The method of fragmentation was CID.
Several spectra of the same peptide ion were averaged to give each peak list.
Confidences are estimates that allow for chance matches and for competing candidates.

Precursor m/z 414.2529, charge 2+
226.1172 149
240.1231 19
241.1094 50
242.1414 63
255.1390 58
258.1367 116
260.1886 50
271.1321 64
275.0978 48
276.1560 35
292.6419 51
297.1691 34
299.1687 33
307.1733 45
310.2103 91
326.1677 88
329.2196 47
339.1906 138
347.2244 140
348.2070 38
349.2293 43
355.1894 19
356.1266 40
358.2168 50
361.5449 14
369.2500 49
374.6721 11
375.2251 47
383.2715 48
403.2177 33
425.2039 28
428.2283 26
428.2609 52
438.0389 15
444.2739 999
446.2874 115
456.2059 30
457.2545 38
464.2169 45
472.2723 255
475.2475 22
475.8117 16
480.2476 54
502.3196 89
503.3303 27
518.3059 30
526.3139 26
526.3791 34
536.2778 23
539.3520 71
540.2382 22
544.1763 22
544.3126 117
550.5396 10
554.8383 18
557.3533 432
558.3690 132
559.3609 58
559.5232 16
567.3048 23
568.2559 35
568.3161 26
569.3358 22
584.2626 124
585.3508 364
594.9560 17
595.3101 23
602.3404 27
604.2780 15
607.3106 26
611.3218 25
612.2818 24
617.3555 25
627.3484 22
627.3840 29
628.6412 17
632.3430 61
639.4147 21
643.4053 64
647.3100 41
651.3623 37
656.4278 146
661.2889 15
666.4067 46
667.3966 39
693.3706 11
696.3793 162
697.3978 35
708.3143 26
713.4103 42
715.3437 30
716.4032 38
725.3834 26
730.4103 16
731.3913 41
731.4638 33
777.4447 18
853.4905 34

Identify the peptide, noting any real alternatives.
#1 GNVIPSIK, 0.99

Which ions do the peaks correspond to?
y2 260.19; b3 271.13; internal VIP 310.21; y3-H2O 329.22; y3 347.22; y4 444.27; y5-H2O 539.35; y5 557.35; b6 568.32; y6-NH3 639.41; y6 656.43

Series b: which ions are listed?
b3 and b6.

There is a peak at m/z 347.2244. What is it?
That's y3 at m/z 347.2244, in other words the last 3 residues (SIK), charge 1+.

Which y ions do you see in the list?
y2, y3, y4, y5 and y6.

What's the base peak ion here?
The ion at m/z 444.2739 is y4, corresponding to the last 4 residues (PSIK), charge 1+.